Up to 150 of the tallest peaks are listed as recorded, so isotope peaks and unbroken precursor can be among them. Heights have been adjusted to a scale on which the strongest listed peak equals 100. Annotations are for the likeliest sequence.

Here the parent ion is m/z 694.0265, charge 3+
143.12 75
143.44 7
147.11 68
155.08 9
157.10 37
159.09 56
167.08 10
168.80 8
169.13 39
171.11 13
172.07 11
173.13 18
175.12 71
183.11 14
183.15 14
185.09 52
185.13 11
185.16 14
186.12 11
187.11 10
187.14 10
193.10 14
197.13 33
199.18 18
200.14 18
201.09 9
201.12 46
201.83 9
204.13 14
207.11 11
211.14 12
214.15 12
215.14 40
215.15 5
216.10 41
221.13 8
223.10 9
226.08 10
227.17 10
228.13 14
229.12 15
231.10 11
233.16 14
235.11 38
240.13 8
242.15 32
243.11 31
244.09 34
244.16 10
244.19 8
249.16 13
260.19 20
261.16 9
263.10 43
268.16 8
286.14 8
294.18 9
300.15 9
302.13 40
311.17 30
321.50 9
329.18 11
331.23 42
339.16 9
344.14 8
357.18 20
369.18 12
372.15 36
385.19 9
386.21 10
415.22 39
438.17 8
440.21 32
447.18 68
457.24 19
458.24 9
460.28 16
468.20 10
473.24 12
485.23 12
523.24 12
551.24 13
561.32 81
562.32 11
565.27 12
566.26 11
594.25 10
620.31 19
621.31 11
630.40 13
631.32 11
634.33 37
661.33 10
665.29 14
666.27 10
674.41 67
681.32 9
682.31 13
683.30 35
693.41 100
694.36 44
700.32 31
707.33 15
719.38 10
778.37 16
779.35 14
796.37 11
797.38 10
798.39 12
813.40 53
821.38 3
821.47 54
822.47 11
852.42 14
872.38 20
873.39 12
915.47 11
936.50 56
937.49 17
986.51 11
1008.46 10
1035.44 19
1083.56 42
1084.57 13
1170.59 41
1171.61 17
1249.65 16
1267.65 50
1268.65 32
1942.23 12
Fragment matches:
- y(1), 147.11
- y(2), 260.19
- y(3), 331.23
- y(4), 460.28
- y(5), 561.32
- y(6), 674.41
- y(7), 821.47
- y(8), 936.50
- y(9), 1083.56
- y(10), 1170.59
- y(11), 1267.65
- y(11)++, 634.33
- b(3), 243.11
- b(4), 372.15
- b(5), 485.23
- b(7), 700.32
- b(8), 813.40
- y(11)-H2O, 1249.65
- b(3)-NH3, 226.08
- b(5)-NH3, 468.20
- b(7)-H2O, 682.31
- b(7)-NH3, 683.30
- b(8)-NH3, 796.37
- a(5), 457.24
- internal TEA, 302.13
- internal LTN-H2O, 311.17
- internal LTN, 329.18
- internal NEL-H2O, 339.16
- internal NEL, 357.18
- internal LTEA, 415.22
- internal PSFD, 447.18
- internal PSFDF, 594.25
- internal PSFDFL, 707.33
- y(5) isotope, 562.32
- b(8)-NH3 isotope, 797.38
- y(7) isotope, 822.47
- y(8) isotope, 937.49
- y(9) isotope, 1084.57
- y(11) isotope, 1268.65
Candidates:
* AGNELTNLPSFDFLTEAIK | high, 99%
Elemental formula: C94H146N22O31
Backbone bonds with an ion: 15 of 18
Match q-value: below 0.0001
Organism: Phaeodactylum tricornutum
Order taken from the database: A1-N3, T6-N7

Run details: The material is from Phaeodactylum tricornutum. Conditions of this sample: material: cells. Digestion enzyme: trypsin. Instrument | Q Exactive Plus.